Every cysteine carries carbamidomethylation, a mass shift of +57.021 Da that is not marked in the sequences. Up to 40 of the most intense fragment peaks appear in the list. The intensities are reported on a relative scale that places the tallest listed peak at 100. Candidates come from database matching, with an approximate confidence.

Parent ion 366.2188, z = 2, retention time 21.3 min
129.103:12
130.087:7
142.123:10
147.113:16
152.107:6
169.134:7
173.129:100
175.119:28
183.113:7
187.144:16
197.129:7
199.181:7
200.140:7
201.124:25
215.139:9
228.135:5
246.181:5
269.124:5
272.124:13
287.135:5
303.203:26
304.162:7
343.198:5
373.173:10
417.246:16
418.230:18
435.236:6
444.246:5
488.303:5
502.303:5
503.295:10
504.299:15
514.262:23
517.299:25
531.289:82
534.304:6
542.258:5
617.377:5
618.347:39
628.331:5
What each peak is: 129.103 [y1-H2O]; 130.087 [y1-NH3]; 147.113 [y1]; 187.144 [a2]; 197.129 [b2-H2O]; 215.139 [b2]; 246.181 [y2]; 272.124 [int VDG]; 303.203 [y3]; 373.173 [int TVDG]; 418.230 [y4]; 517.299 [y5]; 618.347 [y6]
Peptide: LTVDGVK [0.99]
PTMs: none; Backbone bonds with an ion: 6 of 6

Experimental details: The sample was taken from Moorella thermoacetica ATCC 39073. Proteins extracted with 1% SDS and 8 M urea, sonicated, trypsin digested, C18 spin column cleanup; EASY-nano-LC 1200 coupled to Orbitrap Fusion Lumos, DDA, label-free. Recorded for this sample: strain: ATCC 39073. Proteolytic enzyme: trypsin. The fragmentation method was HCD, and the measurements were made on Orbitrap Fusion Lumos.